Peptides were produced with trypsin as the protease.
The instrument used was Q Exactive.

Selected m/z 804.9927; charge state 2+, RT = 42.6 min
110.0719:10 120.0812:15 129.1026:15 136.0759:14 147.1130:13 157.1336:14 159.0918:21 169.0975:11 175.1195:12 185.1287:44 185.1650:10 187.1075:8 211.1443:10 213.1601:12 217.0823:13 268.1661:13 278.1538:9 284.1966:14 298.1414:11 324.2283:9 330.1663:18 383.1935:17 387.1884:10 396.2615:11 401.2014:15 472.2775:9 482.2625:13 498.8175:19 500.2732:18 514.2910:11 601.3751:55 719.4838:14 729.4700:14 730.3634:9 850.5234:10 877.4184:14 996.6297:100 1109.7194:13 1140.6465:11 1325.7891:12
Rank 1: LAVSELPAVKPLLMK 99%
Modified residues: none; Elemental formula: C75H133N17O19S; Precursor error: +1.5 ppm; Matched intensity: 69%; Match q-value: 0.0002; Precursor neutral mass: 1607.971 Da
Explained peaks:
y1 147.1130
y2 278.1538
y5 601.3751
y6 729.4700
y9 996.6297
y9²⁺ 498.8175
y10 1109.7194
y12 1325.7891
b2 185.1287
b3 284.1966
b5 500.2732
y1-H2O 129.1026
b5-H2O 482.2625
a2 157.1336
a5 472.2775
internal-PA 169.0975
internal-VS 187.1075
internal-LP 211.1443
internal-SE 217.0823
internal-PAV 268.1661
internal-PLL 324.2283
internal-SEL 330.1663
internal-AVSE 387.1884
internal-PAVK 396.2615